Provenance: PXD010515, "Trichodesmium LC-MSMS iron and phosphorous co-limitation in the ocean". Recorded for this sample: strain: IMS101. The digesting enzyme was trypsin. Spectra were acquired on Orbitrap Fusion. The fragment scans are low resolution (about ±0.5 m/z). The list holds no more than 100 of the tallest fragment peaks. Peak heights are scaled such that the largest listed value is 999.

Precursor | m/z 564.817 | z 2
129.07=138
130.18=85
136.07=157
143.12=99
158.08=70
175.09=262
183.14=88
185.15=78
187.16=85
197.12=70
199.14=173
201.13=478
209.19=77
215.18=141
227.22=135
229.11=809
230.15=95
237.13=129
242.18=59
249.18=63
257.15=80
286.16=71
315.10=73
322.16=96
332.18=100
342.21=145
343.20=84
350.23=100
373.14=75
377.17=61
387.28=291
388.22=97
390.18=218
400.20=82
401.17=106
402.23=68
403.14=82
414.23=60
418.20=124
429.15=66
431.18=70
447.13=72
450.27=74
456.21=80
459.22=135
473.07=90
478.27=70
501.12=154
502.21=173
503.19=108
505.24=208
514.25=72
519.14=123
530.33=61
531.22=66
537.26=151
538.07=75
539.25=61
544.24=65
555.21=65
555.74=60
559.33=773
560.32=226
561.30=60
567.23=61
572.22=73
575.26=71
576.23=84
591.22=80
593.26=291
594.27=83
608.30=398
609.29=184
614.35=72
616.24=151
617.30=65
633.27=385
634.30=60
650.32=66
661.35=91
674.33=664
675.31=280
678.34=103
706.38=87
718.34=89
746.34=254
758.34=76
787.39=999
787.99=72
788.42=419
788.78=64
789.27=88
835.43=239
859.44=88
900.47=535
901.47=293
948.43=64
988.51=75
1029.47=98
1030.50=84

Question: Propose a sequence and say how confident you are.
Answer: VEILDGDIVR
Estimated confidence: 99%

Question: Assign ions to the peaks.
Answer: 175.09 y1 +R, 387.28 y3 +IV, 502.21 y4 +D, 559.33 y5 +G, 674.33 y6 +D, 787.39 y7 +L, 900.47 y8 +I, 1029.47 y9 +E, 229.11 b2 +VE, 342.21 b3 +I, 158.08 y1-NH3, 257.15 y2-NH3, 201.13 a2, 388.22 y3 M+1, 560.32 y5 M+1, 675.31 y6 M+1, 901.47 y8 M+1

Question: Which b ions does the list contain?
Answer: b2 and b3.

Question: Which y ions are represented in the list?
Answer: y1, y3, y4, y5, y6, y7, y8 and y9.

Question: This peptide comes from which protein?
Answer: Adenylyl-sulfate kinase (cysC, Q113Z6), residues 35 to 44.

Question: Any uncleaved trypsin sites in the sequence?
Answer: Missed sites: 0.